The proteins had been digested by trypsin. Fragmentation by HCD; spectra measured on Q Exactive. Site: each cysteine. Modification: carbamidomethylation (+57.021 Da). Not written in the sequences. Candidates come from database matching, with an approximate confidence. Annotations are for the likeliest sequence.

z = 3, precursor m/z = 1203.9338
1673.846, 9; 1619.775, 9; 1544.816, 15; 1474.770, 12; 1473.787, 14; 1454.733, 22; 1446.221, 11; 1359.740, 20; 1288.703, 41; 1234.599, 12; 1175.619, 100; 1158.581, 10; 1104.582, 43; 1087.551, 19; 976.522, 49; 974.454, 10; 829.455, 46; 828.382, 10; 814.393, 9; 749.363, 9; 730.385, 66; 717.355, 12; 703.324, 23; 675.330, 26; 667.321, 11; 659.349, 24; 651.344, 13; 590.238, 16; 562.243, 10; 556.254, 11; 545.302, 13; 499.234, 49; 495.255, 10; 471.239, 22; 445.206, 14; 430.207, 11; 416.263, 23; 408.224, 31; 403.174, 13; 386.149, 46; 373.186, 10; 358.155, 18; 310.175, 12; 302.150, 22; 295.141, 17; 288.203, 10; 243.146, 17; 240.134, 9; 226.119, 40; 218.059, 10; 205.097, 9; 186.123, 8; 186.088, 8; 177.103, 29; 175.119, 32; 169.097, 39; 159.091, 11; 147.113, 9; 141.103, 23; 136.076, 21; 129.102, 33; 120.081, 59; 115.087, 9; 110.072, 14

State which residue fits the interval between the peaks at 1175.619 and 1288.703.
For a gap of 113.084, the match is leucine or isoleucine (L/I), with residue mass 113.084.

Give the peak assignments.
175.119 -> y1; 288.203 -> y2; 416.263 -> y3; 545.302 -> y4; 659.349 -> y5; 730.385 -> y6; 829.455 -> y7; 976.522 -> y8; 1104.582 -> y9; 1175.619 -> y10; 1288.703 -> y11; 1359.740 -> y12; 1473.787 -> y13; 1544.816 -> y14; 205.097 -> b2; 302.150 -> b3; 373.186 -> b4; 430.207 -> b5; 590.238 -> b6; 703.324 -> b7; 1087.551 -> y9-17; 177.103 -> a2; 562.243 -> a6; 675.330 -> a7; 141.103 -> internal PA-28; 169.097 -> internal PA; 186.088 -> internal AN; 186.123 -> internal GK; 218.059 -> internal GC; 226.119 -> internal PAG; 386.149 -> internal PAGC; 445.206 -> internal PAFE; 499.234 -> internal PAGCL; 120.081 -> immonium F

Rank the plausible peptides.
GFPAGCLPAFESGKEQLFEANAIAQFVANEQLR
Chance of being right: 0.99

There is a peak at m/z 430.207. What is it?
m/z 430.207 = b5; the first 5 residues (GFPAG), charge 1+.

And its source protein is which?
Uncharacterized protein (BOX15_Mlig012955g1, A0A267FZR0), residues 48 to 80 (other genes whose proteins hold it: 1).

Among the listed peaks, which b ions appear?
b2, b3, b4, b5, b6 and b7.

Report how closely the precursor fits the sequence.
theoretical_mz=1203.9313; error=+2.0 ppm.